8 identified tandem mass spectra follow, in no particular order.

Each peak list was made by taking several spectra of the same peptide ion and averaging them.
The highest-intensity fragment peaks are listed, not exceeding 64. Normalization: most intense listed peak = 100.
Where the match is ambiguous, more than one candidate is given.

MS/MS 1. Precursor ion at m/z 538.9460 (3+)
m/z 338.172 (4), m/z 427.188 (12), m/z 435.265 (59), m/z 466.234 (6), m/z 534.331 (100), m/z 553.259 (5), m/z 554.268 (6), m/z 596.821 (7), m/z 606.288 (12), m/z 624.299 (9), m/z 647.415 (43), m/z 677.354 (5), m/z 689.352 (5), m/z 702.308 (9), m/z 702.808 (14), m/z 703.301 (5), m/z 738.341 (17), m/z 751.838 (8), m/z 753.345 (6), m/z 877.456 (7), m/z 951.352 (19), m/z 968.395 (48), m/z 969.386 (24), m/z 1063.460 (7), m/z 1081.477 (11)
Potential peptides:
- NTHLSANDDLVFLR, probability 99%
Monoisotopic mass: 1613.8162 Da
Identified fragments:
internal HLS: 338.172
b(8)(2+): 427.188
y(3): 435.265
b(4): 466.234
y(4): 534.331
b(5): 553.259
b(6)-H2O: 606.288
b(6): 624.299
y(5): 647.415
b(7): 738.341
y(7): 877.456
b(9): 968.395
b(9) 13C: 969.386
b(10)-H2O: 1063.460
b(10): 1081.477

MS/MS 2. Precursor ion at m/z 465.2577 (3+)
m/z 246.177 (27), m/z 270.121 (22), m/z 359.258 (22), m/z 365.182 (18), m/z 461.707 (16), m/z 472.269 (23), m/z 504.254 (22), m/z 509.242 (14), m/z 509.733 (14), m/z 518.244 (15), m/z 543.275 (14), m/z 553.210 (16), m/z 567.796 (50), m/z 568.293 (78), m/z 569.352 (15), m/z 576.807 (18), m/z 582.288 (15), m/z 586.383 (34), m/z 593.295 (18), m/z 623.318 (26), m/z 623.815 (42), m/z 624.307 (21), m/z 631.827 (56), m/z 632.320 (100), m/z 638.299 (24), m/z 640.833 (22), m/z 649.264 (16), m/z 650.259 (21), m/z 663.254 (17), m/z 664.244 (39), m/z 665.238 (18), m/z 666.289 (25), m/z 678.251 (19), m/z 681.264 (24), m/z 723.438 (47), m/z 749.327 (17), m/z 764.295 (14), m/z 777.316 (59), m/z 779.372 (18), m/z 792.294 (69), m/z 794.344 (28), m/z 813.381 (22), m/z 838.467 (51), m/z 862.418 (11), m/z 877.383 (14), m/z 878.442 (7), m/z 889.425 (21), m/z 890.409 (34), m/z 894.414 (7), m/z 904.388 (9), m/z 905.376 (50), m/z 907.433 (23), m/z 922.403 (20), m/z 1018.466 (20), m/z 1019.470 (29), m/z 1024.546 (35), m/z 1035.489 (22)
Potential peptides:
- LQQWDHNILVK, probability 99%
Monoisotopic mass: 1392.7514 Da
Identified fragments:
y(2): 246.177
y(3): 359.258
internal HNI: 365.182
b(7)(2+): 461.707
y(8)-NH3(2+): 504.254
b(8)-H2O(2+): 509.242
b(8)-NH3(2+): 509.733
b(8)(2+): 518.244
internal WDHN: 553.210
y(9)-H2O(2+): 567.796
y(9)-NH3(2+): 568.293
y(5)-NH3: 569.352
y(9)(2+): 576.807
y(5): 586.383
y(10)-H2O(2+): 631.827
y(10)-NH3(2+): 632.320
y(10)(2+): 640.833
y(6): 723.438
y(7): 838.467
a(7): 894.414
b(7)-H2O: 904.388
b(7)-NH3: 905.376
b(7): 922.403
b(8)-NH3: 1018.466
y(8): 1024.546
b(8): 1035.489

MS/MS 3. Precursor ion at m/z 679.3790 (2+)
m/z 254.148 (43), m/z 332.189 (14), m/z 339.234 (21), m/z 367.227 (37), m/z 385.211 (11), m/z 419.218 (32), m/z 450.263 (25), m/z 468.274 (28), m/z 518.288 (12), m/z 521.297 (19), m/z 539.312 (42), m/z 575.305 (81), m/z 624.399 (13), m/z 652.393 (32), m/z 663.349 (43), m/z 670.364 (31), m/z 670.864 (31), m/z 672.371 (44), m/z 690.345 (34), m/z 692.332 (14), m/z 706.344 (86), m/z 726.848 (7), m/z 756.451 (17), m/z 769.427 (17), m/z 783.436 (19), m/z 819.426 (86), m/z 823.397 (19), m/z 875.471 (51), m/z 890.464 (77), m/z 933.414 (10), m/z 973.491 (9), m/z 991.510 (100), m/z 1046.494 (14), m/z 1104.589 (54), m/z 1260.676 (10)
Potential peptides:
- PGVLTALMGVSGAGK, probability 99%
Monoisotopic mass: 1356.7435 Da
Identified fragments:
b(3): 254.148
y(4): 332.189
a(4): 339.234
b(4): 367.227
y(5): 419.218
b(5)-H2O: 450.263
b(5): 468.274
y(6): 518.288
b(6)-H2O: 521.297
b(6): 539.312
y(7): 575.305
a(7): 624.399
b(7): 652.393
precursor-H2O(2+): 670.364
precursor-NH3(2+): 670.864
y(8): 706.344
b(8): 783.436
y(9): 819.426
y(10): 890.464
y(11)-H2O: 973.491
y(11): 991.510
y(12): 1104.589
y(14): 1260.676

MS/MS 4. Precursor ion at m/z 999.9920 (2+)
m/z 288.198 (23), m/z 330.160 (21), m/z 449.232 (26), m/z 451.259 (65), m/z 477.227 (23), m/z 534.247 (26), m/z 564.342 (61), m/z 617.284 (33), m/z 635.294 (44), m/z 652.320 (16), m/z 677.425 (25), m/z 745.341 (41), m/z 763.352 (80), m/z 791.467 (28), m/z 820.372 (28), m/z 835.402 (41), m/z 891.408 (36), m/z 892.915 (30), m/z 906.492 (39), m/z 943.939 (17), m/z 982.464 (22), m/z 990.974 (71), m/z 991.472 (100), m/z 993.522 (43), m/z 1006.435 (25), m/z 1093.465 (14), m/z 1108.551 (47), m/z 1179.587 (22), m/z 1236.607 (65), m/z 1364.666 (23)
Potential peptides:
- LTDFGTQGADSN[Deamidated]NILYLR, probability 90%
- LTDFGTQGADSNN[Deamidated]ILYLR, probability 10%
These differ only in where the modification sits.
Monoisotopic mass: 1997.9694 Da
Identified fragments for the leading candidate:
y(2): 288.198
b(3): 330.160
a(4): 449.232
y(3): 451.259
b(4): 477.227
b(5): 534.247
y(4): 564.342
b(6)-H2O: 617.284
b(6): 635.294
y(5): 677.425
b(7)-H2O: 745.341
b(7): 763.352
y(6): 791.467
b(8): 820.372
y(15)(2+): 835.402
b(9): 891.408
y(16)(2+): 892.915
y(7): 906.492
precursor-H2O(2+): 990.974
precursor-NH3(2+): 991.472
y(8): 993.522
b(10): 1006.435
b(11): 1093.465
y(9): 1108.551
y(10): 1179.587
y(11): 1236.607
y(12): 1364.666

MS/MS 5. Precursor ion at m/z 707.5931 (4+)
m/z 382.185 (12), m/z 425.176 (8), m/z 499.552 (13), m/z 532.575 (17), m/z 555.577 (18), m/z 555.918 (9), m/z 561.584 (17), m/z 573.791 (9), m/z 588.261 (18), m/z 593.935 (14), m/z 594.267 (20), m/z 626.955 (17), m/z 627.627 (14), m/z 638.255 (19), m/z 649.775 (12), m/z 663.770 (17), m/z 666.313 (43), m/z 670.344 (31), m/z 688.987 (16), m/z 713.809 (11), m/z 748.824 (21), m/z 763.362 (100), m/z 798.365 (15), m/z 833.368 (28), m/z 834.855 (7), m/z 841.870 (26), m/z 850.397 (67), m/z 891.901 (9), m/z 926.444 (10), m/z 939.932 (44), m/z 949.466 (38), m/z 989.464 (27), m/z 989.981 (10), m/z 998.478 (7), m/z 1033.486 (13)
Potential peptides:
- NDDRHPNPAGDHVAVSPVVSPAEYQR, probability 90%
Monoisotopic mass: 2826.3434 Da
Identified fragments:
y(6)(2+): 382.185
b(7)(2+): 425.176
b(14)(3+): 499.552
b(15)(3+): 532.575
b(16)(3+): 561.584
b(17)(3+): 593.935
b(17)(3+) 13C: 594.267
b(18)(3+): 626.955
b(5): 638.255
b(12)(2+): 663.770
y(5): 666.313
b(20)(3+): 688.987
b(14)(2+): 748.824
y(6): 763.362
b(15)(2+): 798.365
y(7)-NH3: 833.368
b(16)(2+): 841.870
y(7): 850.397
b(18)(2+): 939.932
y(8): 949.466
b(19)(2+): 989.464
y(19)(2+): 989.981

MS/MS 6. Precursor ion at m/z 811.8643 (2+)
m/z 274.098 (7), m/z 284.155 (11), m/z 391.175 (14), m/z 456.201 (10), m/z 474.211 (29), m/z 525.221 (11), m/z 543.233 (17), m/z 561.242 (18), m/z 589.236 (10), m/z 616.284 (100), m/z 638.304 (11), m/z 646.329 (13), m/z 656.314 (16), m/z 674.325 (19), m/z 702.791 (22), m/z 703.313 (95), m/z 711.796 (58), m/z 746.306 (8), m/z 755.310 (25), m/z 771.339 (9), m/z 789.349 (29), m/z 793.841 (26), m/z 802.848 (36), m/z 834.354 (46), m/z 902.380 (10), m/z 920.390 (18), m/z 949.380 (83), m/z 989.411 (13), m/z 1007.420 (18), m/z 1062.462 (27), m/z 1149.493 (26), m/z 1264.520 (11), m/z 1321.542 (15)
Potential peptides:
- LSTGDSLDMSPQDEK, probability 99%
Monoisotopic mass: 1621.7141 Da
Identified fragments:
internal TGD: 274.098
b(3)-H2O: 284.155
y(3): 391.175
b(5)-H2O: 456.201
b(5): 474.211
b(6)-H2O: 543.233
b(6): 561.242
y(5): 616.284
a(7): 646.329
b(7)-H2O: 656.314
b(7): 674.325
y(13)-H2O(2+): 702.791
y(6): 703.313
y(13)(2+): 711.796
y(14)-H2O(2+): 746.306
y(14)(2+): 755.310
b(8)-H2O: 771.339
b(8): 789.349
precursor-H2O(2+): 802.848
y(7): 834.354
b(9)-H2O: 902.380
b(9): 920.390
y(8): 949.380
b(10)-H2O: 989.411
b(10): 1007.420
y(9): 1062.462
y(10): 1149.493
y(11): 1264.520
y(12): 1321.542

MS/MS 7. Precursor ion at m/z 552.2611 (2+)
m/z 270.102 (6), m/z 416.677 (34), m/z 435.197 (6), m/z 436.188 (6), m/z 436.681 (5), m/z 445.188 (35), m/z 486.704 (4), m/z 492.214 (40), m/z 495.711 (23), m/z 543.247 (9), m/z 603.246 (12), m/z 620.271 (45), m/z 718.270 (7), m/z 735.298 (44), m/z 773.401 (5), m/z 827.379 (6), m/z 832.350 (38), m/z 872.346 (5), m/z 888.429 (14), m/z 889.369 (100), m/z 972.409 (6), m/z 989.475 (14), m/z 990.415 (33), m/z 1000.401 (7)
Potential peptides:
- LTGPDQGMER, probability 99%
Monoisotopic mass: 1102.5077 Da
Identified fragments:
internal GPD: 270.102
y(7)(2+): 416.677
y(3): 435.197
y(8)-H2O(2+): 436.188
y(8)(2+): 445.188
y(9)-H2O(2+): 486.704
y(4): 492.214
y(9)(2+): 495.711
precursor-H2O(2+): 543.247
y(5)-NH3: 603.246
y(5): 620.271
y(6)-NH3: 718.270
y(6): 735.298
y(7): 832.350
y(8)-NH3: 872.346
y(8): 889.369
y(9)-H2O: 972.409
y(9): 990.415

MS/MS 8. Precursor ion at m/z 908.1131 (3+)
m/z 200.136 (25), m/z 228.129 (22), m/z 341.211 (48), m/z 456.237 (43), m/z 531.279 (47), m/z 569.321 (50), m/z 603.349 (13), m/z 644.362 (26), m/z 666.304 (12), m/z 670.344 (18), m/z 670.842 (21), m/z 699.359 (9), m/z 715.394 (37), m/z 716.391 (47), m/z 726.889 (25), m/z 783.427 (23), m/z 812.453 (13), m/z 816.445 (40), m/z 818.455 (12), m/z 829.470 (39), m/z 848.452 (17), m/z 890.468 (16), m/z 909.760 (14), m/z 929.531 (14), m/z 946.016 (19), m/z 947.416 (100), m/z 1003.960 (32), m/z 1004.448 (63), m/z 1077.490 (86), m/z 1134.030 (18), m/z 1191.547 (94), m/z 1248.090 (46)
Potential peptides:
- NLIDLFLPFLHTEEEGTSFEENK, probability 90%
Monoisotopic mass: 2721.3174 Da
Taxon: Zea mays
Identified fragments:
a(2): 200.136
b(2): 228.129
b(3): 341.211
b(4): 456.237
b(5): 569.321
y(5): 666.304
b(6)-NH3: 699.359
b(6): 716.391
b(7)-NH3: 812.453
b(7): 829.470
y(16)(2+): 947.416
y(17)(2+): 1003.960
y(17)(2+) 13C: 1004.448
y(18)(2+): 1077.490
y(19)(2+): 1134.030
y(20)(2+): 1191.547
y(21)(2+): 1248.090

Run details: Sample species: Zea mays. Dissociation method: CID.